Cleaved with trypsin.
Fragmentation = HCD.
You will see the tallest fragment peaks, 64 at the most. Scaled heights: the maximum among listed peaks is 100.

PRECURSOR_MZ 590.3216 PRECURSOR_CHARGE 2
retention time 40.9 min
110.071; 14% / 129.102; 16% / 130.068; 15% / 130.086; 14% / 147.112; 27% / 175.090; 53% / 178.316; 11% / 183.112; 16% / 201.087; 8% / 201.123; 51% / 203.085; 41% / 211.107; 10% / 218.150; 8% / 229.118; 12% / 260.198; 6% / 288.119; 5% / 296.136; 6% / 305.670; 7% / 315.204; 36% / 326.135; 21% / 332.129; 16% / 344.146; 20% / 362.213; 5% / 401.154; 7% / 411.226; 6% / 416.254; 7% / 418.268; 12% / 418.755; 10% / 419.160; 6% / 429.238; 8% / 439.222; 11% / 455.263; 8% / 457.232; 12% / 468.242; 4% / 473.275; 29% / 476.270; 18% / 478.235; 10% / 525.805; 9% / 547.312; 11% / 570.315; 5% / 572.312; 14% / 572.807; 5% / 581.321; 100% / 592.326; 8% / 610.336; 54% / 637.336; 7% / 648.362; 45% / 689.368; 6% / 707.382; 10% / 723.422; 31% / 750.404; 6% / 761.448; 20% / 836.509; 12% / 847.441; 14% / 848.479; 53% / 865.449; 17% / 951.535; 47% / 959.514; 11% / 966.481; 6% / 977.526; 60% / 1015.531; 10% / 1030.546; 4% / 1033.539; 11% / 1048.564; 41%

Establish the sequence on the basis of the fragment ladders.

With m/z 590.3216 and charge 2+, the precursor has a neutral mass of 1178.629 Da.

y fragments, read from the C-terminus, starting with one water and one proton (19.018):
y1 147.112: +128.094 = K
y2 218.150: +71.038 = A
y3 315.204: +97.054 = P
y4 416.254: +101.050 = T
y5 473.275: +57.021 = G
y6 610.336: +137.061 = H
y7 723.422: +113.086 = L/I
y8 836.509: +113.087 = L/I
y9 951.535: +115.026 = D
Delta (MH+ - last y): 228.10 = possibly D + L/I, or E + V, or M + P, or N + N

With a proton (1.007) as the starting point, the b ladder from the N-terminus reads:
b2 229.118: +228.111 = possibly D + L/I, or E + V, or M + P
b3 344.146: +115.028 = D
b4 457.232: +113.086 = L/I
b5 570.315: +113.083 = L/I
b6 707.382: +137.067 = H
b8 865.449: +158.067 = possibly A + S, or G + T
b10 1033.539: +168.090 = possibly A + P
From the final b ion to the full peptide (MH+, water subtracted): 128.09 = K

Reading, N- to C-terminus: [228.111 Da]DLLHGTPAK (unresolved stretches are given as masses). L is written for L/I.

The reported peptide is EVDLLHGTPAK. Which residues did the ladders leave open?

- EV: calculated 228.111, observed 228.111
Calculated mass 1178.630 Da; observed 1178.629 Da.

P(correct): 0.99
Annotated peaks: 110.07 -> H immonium; 129.10 -> y1-H2O; 130.09 -> y1-NH3; 147.11 -> y1; 201.12 -> a2; 211.11 -> b2-H2O; 218.15 -> y2; 229.12 -> b2; 296.14 -> int HGT; 305.67 -> y6²⁺; 315.20 -> y3; 326.14 -> b3-H2O; 344.15 -> b3; 362.21 -> y7²⁺; 416.25 -> y4; 418.76 -> y8²⁺; 429.24 -> a4; 439.22 -> b4-H2O; 455.26 -> y5-H2O; 457.23 -> b4; 473.28 -> y5; 476.27 -> y9²⁺; 525.81 -> y10²⁺; 570.32 -> b5; 581.32 -> parent-H2O²⁺; 592.33 -> y6-H2O; 610.34 -> y6; 689.37 -> b6-H2O; 707.38 -> b6; 723.42 -> y7; 836.51 -> y8; 847.44 -> b8-H2O; 865.45 -> b8; 951.54 -> y9; 1015.53 -> b10-H2O; 1033.54 -> b10